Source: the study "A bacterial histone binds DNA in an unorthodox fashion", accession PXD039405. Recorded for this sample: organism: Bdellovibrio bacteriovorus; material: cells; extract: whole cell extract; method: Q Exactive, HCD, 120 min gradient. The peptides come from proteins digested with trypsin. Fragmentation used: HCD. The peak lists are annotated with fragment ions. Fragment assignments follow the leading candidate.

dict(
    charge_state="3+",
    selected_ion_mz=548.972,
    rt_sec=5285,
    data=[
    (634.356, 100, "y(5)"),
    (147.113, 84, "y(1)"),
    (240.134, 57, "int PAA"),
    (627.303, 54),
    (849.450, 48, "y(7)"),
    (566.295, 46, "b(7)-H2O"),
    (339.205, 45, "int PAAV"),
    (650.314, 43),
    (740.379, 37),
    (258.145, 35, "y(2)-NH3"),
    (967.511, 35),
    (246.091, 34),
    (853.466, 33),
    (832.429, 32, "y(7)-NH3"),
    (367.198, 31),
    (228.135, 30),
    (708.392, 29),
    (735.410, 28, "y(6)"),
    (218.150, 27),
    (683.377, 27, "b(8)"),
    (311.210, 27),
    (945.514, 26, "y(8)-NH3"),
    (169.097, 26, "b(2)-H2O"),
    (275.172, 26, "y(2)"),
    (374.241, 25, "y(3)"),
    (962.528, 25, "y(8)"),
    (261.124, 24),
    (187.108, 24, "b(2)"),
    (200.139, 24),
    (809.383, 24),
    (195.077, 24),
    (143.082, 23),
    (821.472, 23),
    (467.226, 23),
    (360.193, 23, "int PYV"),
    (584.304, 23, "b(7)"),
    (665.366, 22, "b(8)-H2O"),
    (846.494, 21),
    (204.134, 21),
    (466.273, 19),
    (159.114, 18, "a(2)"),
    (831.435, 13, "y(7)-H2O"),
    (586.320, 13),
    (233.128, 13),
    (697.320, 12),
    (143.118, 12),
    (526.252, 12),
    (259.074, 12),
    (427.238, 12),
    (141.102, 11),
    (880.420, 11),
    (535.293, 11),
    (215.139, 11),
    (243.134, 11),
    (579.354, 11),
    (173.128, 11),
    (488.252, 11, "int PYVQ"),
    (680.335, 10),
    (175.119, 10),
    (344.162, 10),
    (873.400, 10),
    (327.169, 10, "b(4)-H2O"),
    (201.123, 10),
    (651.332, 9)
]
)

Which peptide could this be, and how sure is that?
VSGTPAAVINTPYVQK (99%)
Another precursor seems to contribute: MNLLTSYEK/2 at m/z 549.78, with b(2) 246.091, y(4) 526.252, y(5) 627.303, y(6) 740.379, y(7) 853.466, y(8) 967.511